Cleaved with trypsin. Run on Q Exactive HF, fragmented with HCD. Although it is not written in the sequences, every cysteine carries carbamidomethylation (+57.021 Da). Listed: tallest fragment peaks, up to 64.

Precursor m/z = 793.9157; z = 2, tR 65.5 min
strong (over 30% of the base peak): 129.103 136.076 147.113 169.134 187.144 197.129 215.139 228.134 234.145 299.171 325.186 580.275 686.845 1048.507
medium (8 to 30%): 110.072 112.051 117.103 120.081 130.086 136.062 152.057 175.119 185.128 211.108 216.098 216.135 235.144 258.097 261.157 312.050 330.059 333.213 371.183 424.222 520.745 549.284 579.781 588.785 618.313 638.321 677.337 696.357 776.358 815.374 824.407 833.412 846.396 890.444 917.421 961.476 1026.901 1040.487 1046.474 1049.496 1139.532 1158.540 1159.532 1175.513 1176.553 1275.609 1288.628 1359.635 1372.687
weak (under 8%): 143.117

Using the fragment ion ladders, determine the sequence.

The precursor, m/z 793.9157 with charge state 2+, has neutral mass 1585.817 Da.

Start at 19.018 (water plus a proton) and follow the y series from the C-terminus:
y1 147.113: +128.095 = K
y2 234.145: +87.032 = S
y3 333.213: +99.068 = V
y5 549.284: +216.071 = a gap that may be D + T, or E + S (this step gives no order)
y6 696.357: +147.073 = F
y7 833.412: +137.055 = H
y8 890.444: +57.032 = G
y9 961.476: +71.032 = A
y10 1048.507: +87.031 = S
y11 1176.553: +128.046 = Q
y13 1372.687: +196.134 = a gap that may be P + V (this step gives no order)
Remainder from the last y ion to MH+: 214.14 = a gap that may be L/I + T (this step gives no order)

Together the steps give (214.14 Da)(196.134 Da)QSAGHF(216.071 Da)VSK, with each open stretch written as its mass.

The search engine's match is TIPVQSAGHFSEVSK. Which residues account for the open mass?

- TI: calculated 214.132, observed 214.14
- PV: calculated 196.121, observed 196.134
- SE: calculated 216.075, observed 216.071
Calculated mass 1585.810 Da; observed 1585.817 Da.

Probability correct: 99%
Peak assignments: a2 = 187.14, y13^2 = 686.85, y10 = 1048.51, b2-18 = 197.13, internal PVQ = 325.19, y1-18 = 129.10, y2 = 234.15, y1 = 147.11, y11-17^2 = 580.28, b2 = 215.14, y13 = 1372.69, y11 = 1176.55, y11-18^2 = 579.78, y8 = 890.44, y11-17 = 1159.53, y11^2 = 588.79, y9 = 961.48, imm. H = 110.07, y1-17 = 130.09, y6 = 696.36, y2-18 = 216.14, y12^2 = 638.32, imm. F = 120.08, internal QS = 216.10, b13^2 = 677.34, y5 = 549.28, y7 = 833.41, y3 = 333.21
Likely also present: VQALEEANNDLENK (2+), giving b2 = 228.13, y2 = 261.16, b3 = 299.17, y5 = 618.31, y7 = 846.40, y9 = 1046.47, y10 = 1175.51, y12 = 1359.64